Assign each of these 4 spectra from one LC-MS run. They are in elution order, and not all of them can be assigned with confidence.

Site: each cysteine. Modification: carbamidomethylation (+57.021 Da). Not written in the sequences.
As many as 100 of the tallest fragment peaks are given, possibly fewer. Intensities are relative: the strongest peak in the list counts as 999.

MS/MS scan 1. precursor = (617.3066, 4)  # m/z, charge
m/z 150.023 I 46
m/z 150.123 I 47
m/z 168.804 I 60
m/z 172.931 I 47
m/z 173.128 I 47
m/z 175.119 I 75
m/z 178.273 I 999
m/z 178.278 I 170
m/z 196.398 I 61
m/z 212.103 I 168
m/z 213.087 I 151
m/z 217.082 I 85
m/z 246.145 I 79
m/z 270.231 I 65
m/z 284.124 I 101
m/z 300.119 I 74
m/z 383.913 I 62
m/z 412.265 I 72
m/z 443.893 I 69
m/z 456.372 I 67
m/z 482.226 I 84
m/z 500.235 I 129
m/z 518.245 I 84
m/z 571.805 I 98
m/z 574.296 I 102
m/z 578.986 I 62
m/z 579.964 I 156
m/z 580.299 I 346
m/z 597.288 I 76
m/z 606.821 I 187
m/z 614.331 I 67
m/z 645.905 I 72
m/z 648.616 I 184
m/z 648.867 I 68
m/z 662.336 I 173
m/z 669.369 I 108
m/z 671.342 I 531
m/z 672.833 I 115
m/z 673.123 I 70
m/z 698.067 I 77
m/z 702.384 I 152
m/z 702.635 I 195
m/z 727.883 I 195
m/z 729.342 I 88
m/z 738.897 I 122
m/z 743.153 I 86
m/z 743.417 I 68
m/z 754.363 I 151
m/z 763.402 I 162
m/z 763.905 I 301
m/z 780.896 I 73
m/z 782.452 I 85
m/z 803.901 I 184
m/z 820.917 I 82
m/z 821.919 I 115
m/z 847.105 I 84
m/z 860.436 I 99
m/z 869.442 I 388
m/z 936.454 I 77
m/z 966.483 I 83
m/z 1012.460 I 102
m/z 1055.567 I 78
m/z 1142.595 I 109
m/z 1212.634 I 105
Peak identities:
| m/z | ion |
|---|---|
| 173.128 | a2 |
| 284.124 | int PDA |
| 412.265 | y3 |
| 500.235 | b5-H2O |
| 518.245 | b5 |
| 579.964 | y16^3 |
| 597.288 | b6-H2O |
| 606.821 | y11^2 |
| 662.336 | y12-H2O^2 |
| 669.369 | y5 |
| 671.342 | y12^2 |
| 727.883 | y13^2 |
| 729.342 | b7 |
| 763.402 | y14^2 |
| 782.452 | y6 |
| 820.917 | y15^2 |
| 860.436 | y16-H2O^2 |
| 869.442 | y16^2 |
| 966.483 | y18-NH3^2 |
| 1012.460 | b10 |
| 1212.634 | y11 |
Best match: LSSETPNPDAIEASNGTIQEHKK (probable)

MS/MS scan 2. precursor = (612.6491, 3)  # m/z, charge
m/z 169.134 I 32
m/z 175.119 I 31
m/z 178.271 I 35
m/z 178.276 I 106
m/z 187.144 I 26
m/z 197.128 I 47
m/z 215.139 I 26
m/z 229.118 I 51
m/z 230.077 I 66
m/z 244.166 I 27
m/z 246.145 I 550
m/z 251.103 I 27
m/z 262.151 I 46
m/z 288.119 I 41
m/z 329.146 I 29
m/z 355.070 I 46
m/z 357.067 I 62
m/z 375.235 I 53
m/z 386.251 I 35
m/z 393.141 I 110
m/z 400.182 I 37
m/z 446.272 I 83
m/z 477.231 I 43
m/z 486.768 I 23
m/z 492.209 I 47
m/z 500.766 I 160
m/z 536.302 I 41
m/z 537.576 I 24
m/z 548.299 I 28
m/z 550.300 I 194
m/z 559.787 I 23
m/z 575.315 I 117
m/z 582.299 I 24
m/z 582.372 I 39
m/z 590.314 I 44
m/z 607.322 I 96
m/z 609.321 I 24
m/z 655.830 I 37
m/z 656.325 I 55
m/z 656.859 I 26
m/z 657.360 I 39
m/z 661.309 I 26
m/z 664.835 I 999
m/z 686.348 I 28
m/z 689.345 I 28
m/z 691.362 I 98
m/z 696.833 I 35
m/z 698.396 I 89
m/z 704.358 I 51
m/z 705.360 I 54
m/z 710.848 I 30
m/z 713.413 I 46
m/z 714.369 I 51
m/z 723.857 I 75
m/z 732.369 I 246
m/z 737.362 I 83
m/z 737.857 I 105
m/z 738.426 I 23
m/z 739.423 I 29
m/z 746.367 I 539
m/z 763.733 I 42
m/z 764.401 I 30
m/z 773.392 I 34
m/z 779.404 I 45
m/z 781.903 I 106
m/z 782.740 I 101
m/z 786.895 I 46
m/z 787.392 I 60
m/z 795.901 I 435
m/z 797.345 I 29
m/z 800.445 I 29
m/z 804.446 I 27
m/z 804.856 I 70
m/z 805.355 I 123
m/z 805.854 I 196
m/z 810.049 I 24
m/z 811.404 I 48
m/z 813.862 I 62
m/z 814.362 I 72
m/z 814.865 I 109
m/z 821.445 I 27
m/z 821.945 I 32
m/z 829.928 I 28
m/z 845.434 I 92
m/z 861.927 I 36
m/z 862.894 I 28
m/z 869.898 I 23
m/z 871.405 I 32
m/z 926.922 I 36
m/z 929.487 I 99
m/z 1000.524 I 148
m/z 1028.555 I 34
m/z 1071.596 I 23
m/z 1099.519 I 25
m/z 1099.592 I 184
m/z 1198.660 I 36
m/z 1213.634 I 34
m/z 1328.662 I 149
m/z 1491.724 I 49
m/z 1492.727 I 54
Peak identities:
| m/z | ion |
|---|---|
| 169.134 | int PV-CO |
| 197.128 | int PV |
| 229.118 | y2-NH3 |
| 230.077 | int ND |
| 246.145 | y2 |
| 288.119 | int SEA |
| 329.146 | int VND |
| 386.251 | b3 |
| 393.141 | int NDY |
| 400.182 | int AVND |
| 477.231 | int DYVV |
| 492.209 | int VNDY |
| 500.766 | b9^2 |
| 550.300 | b10^2 |
| 582.372 | b5 |
| 607.322 | b11^2 |
| 655.830 | b12-H2O^2 |
| 656.325 | b12-NH3^2 |
| 664.835 | b12^2 |
| 713.413 | b6 |
| 737.362 | b13-H2O^2 |
| 737.857 | b13-NH3^2 |
| 746.367 | b13^2 |
| 786.895 | b14-H2O^2 |
| 787.392 | b14-NH3^2 |
| 795.901 | b14^2 |
| 800.445 | b7 |
| 845.434 | b15^2 |
| 929.487 | b8 |
| 1000.524 | b9 |
| 1071.596 | a10 |
| 1099.592 | b10 |
| 1213.634 | b11 |
| 1328.662 | b12 |
| 1491.724 | b13 |
| 1492.727 | b13 13C |
Best match: TKRPVMSEAVNDYVVQ (secure)

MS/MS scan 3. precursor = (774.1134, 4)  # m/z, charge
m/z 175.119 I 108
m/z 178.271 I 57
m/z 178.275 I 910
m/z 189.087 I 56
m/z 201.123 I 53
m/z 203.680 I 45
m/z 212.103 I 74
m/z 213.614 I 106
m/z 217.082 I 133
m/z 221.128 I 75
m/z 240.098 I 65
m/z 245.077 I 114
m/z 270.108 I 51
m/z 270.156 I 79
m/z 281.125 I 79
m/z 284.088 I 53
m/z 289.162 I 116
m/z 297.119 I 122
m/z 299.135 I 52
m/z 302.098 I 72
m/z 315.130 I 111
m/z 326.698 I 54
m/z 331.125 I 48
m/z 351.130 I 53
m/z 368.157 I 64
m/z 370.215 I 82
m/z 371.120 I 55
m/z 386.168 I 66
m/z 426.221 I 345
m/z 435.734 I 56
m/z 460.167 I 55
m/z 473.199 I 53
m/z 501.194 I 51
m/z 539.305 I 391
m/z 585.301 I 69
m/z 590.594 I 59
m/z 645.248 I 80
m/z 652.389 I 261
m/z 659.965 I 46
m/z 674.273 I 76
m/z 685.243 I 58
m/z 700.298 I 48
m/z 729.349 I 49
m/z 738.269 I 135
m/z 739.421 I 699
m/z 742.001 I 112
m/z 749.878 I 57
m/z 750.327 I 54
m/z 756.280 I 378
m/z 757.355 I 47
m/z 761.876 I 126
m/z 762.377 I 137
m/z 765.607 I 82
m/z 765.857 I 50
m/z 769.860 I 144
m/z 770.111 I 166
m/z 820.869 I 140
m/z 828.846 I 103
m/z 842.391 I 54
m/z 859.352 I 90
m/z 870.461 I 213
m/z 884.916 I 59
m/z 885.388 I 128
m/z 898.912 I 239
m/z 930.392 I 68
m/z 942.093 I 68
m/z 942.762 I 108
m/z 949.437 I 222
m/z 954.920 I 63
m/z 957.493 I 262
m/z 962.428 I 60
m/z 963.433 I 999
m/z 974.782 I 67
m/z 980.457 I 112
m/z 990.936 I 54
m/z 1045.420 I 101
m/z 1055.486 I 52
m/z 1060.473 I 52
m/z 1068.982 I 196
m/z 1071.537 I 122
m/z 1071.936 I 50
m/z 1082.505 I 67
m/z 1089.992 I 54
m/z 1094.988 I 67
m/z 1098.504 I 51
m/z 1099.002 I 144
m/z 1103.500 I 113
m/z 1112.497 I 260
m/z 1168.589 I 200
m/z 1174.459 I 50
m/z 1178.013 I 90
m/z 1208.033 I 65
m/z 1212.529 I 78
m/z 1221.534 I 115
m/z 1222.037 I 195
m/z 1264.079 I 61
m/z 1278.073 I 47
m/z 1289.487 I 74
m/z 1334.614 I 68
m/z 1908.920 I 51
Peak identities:
| m/z | ion |
|---|---|
| 175.119 | y1 |
| 201.123 | int SL |
| 212.103 | int PN |
| 213.614 | y3^2 |
| 240.098 | int QE(-h2o) |
| 270.156 | y4^2 |
| 281.125 | int PNS-H2O |
| 289.162 | y2 |
| 299.135 | int PNS |
| 326.698 | y5^2 |
| 370.215 | y6^2 |
| 426.221 | y3 |
| 435.734 | y7^2 |
| 539.305 | y4 |
| 652.389 | y5 |
| 739.421 | y6 |
| 742.001 | b19^3 |
| 761.876 | b13^2 |
| 762.377 | b13^2 13C |
| 769.860 | precursor-NH3^4 |
| 770.111 | precursor-NH3^4 13C |
| 870.461 | y7 |
| 898.912 | b15^2 |
| 942.093 | y23^3 |
| 954.920 | b16-NH3^2 |
| 957.493 | y8 |
| 963.433 | b16^2 |
| 1060.473 | b18-NH3^2 |
| 1068.982 | b18^2 |
| 1071.537 | y9 |
| 1103.500 | b19-H2O^2 |
| 1112.497 | b19^2 |
| 1168.589 | y10 |
| 1178.013 | b20^2 |
| 1212.529 | b21-H2O^2 |
| 1221.534 | b21^2 |
| 1222.037 | b21^2 13C |
| 1278.073 | b22^2 |
| 1334.614 | b23^2 |
Best match: GVIQE(-h2o)P(ox)ARCERIDCNEPNSMSLIHNR (uncertain)

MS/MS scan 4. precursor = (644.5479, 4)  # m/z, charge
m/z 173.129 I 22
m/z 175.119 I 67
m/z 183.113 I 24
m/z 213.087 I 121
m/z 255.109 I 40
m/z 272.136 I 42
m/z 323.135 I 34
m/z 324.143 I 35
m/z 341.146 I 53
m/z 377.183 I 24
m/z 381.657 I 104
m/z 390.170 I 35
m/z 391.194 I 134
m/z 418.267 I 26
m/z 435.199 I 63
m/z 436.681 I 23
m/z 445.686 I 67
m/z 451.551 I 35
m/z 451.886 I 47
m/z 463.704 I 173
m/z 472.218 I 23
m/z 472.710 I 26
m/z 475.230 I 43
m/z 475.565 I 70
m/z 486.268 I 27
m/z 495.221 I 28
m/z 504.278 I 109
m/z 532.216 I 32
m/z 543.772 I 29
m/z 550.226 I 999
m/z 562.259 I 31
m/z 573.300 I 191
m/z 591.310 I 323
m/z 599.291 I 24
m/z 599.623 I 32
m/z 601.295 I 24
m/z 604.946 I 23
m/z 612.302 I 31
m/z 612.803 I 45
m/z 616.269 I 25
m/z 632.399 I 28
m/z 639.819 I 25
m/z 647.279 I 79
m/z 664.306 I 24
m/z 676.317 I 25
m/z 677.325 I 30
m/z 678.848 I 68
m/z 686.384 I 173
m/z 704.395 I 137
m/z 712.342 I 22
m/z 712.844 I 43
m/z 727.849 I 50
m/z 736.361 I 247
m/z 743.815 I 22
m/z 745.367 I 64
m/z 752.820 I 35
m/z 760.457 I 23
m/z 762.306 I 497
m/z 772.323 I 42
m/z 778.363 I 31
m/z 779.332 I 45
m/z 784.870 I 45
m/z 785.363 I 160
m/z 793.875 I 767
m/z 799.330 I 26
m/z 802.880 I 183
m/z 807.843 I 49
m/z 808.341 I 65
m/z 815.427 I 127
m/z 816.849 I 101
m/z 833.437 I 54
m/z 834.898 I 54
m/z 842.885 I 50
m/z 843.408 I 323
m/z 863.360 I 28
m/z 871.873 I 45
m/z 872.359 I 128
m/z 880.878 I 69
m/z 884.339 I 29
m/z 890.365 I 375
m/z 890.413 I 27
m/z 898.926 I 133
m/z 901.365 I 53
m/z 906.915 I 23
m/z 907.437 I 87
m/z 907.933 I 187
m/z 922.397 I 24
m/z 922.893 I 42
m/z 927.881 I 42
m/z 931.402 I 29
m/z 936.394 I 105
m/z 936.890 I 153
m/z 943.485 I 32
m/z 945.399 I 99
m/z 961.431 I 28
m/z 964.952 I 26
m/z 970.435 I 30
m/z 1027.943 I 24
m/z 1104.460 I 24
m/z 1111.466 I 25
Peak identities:
| m/z | ion |
|---|---|
| 175.119 | y1 |
| 213.087 | int DP |
| 255.109 | b2-NH3 |
| 272.136 | b2 |
| 324.143 | b5^2 |
| 341.146 | int PDQ |
| 381.657 | b6^2 |
| 391.194 | y3 |
| 435.199 | b3 |
| 436.681 | b7-H2O^2 |
| 445.686 | b7^2 |
| 486.268 | y4-H2O |
| 495.221 | b8^2 |
| 504.278 | y4 |
| 532.216 | b4-H2O |
| 550.226 | b4 |
| 573.300 | y5-H2O |
| 591.310 | y5 |
| 647.279 | b5 |
| 678.848 | y11^2 |
| 686.384 | y6-H2O |
| 704.395 | y6 |
| 727.849 | y12-NH3^2 |
| 736.361 | y12^2 |
| 743.815 | b12^2 |
| 762.306 | b6 |
| 784.870 | y13-H2O^2 |
| 785.363 | y13-NH3^2 |
| 793.875 | y13^2 |
| 799.330 | b13-NH3^2 |
| 807.843 | b13^2 |
| 808.341 | b13^2 13C |
| 815.427 | y7-H2O |
| 833.437 | y7 |
| 834.898 | y14-NH3^2 |
| 843.408 | y14^2 |
| 863.360 | b14-NH3^2 |
| 871.873 | b14^2 |
| 872.359 | b7-H2O |
| 890.365 | b7 |
| 898.926 | y15-NH3^2 |
| 907.437 | y15^2 |
| 907.933 | y15^2 13C |
| 927.881 | b15-NH3^2 |
| 936.394 | b15^2 |
| 936.890 | b15^2 13C |
| 943.485 | y8-H2O |
| 964.952 | y16^2 |
| 1027.943 | b17-NH3^2 |
| 1104.460 | b9 |
Best match: DRYDPDQVDDRE(-h2o)QQELSLSER (outside chance); DRYDPDQVDDREQQE(-h2o)LSLSER (outside chance); DRYDPDQVDDREQQELS(-h2o)LSER (outside chance); DRYDPDQVDD(-h2o)REQQELSLSER (outside chance)
These differ only in where the modification sits.

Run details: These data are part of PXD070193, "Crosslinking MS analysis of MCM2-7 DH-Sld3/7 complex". Sampled organism(s): Saccharomyces cerevisiae. Experimental condition: run type: fraction series; material: purified MCM2-7 double hexamer-Sld3/Sld7 protein complex; treatment: BS3 crosslinking; dose: 5 mM BS3; extract: tryptic peptides, size exclusion enriched crosslinked peptides; fraction: SEC fraction 9. The protease here was trypsin. Tandem mass spectra were obtained on Orbitrap Fusion Lumos.